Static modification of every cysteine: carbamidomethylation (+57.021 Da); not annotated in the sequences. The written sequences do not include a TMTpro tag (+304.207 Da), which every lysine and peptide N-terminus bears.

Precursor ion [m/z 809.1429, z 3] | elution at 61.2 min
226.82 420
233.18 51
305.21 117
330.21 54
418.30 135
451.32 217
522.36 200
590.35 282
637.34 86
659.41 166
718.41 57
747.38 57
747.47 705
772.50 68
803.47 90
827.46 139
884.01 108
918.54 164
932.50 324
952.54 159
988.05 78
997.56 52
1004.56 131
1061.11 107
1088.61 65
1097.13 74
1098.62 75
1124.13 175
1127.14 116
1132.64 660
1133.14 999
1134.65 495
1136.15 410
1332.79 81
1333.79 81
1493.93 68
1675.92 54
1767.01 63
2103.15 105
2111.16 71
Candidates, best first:
- LGDQVDGQRPLAVIHAK	very high, 99%
PTMs: only the fixed ones
Chemical formula: C95[13C]14H183N27[15N]4O30
Precursor error: -1.2 ppm
Explained intensity: 45%
Order not shown by the fragments: G2-D3, V5-D6, G7-R9, P10-V13
Explained peaks:
451.32  y1+
522.36  y2+
659.41  y3+
330.21  y3++
772.50  y4+
1493.93  y11+
747.47  y11++
918.54  y14++
1004.56  y16++
418.30  b1+
590.35  b3+
718.41  b4+
932.50  b6+
637.34  b9++
827.46  b13++
1767.01  b14+
884.01  b14++
952.54  b15++
988.05  b16++
803.47  precursor-NH3+++
305.21  whole tag

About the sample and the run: Digestion of the proteins employed trypsin. MS instrument: Orbitrap Fusion Lumos.